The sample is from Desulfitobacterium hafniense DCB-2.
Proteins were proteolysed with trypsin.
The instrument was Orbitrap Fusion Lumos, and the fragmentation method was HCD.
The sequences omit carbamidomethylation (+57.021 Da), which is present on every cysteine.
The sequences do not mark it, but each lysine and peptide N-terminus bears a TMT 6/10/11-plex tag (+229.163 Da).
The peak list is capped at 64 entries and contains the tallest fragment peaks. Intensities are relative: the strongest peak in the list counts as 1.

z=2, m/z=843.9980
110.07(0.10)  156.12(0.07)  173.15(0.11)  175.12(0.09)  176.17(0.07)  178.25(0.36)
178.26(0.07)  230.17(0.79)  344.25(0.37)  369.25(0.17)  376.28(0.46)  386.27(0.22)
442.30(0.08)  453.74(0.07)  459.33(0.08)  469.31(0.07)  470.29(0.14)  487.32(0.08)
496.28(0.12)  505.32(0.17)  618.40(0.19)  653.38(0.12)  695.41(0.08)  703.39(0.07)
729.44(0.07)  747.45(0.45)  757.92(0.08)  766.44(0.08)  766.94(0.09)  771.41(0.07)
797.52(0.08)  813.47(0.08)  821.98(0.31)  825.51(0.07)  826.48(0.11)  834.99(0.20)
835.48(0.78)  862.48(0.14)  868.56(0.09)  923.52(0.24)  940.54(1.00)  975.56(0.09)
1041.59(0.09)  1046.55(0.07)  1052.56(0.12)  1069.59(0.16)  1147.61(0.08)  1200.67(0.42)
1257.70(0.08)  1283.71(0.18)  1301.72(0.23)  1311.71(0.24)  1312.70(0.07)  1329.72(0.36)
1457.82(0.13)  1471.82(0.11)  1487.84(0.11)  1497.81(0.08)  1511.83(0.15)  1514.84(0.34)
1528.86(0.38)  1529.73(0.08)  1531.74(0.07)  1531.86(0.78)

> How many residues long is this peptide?
10 residues long.

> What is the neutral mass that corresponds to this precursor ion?
Multiplying (m/z − 1.00728) by 2 gives a neutral mass of 1685.981 Da.

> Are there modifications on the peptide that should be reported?
No modification to report.

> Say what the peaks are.
230.17 [tag ion] | 376.28 [y1] | 386.27 [b1] | 459.33 [a2] | 469.31 [b2-H2O] | 470.29 [b2-NH3] | 487.32 [b2] | 505.32 [y2] | 618.40 [y3] | 695.41 [b4-NH3] | 729.44 [y4-H2O] | 747.45 [y4] | 797.52 [a5] | 825.51 [b5] | 834.99 [prec-H2O^2] | 835.48 [prec-NH3^2] | 862.48 [y5] | 923.52 [b6-NH3] | 940.54 [b6] | 975.56 [y6] | 1041.59 [a7] | 1052.56 [b7-NH3] | 1069.59 [b7] | 1200.67 [y8] | 1283.71 [y9-H2O] | 1301.72 [y9] | 1311.71 [b9]

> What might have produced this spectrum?
RTPQLDELEK [99%]

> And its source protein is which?
Sulfite reductase, dissimilatory-type alpha subunit (Dhaf_0252, B8G0Q1), residues 5 to 14.